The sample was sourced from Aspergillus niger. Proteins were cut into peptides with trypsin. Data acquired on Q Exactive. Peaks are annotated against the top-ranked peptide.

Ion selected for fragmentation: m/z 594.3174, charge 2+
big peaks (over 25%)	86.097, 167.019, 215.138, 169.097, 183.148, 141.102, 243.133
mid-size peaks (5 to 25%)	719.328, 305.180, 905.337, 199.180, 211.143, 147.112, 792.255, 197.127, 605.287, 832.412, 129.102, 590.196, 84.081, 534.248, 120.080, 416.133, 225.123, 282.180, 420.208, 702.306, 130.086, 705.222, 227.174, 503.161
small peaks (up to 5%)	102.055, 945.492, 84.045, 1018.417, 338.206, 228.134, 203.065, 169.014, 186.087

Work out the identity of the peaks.
147.112 (y1 +K) | 305.180 (y3 +GT) | 420.208 (y4 +D) | 534.248 (y5 +N) | 605.287 (y6 +A) | 719.328 (y7 +N) | 832.412 (y8 +L) | 945.492 (y9 +L) | 243.133 (b2 +EL) | 129.102 (y1-H2O) | 130.086 (y1-NH3) | 702.306 (y7-NH3) | 225.123 (b2-H2O) | 338.206 (b3-H2O) | 102.055 (a1) | 215.138 (a2) | 186.087 (NA internal) | 199.180 (LL-CO internal) | 227.174 (LL internal) | 228.134 (LN internal) | 84.045 (Imm-E-H2O) | 84.081 (Imm-K-NH3) | 86.097 (Imm-L/I)

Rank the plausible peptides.
ELLLNANDGTK
ID confidence: secure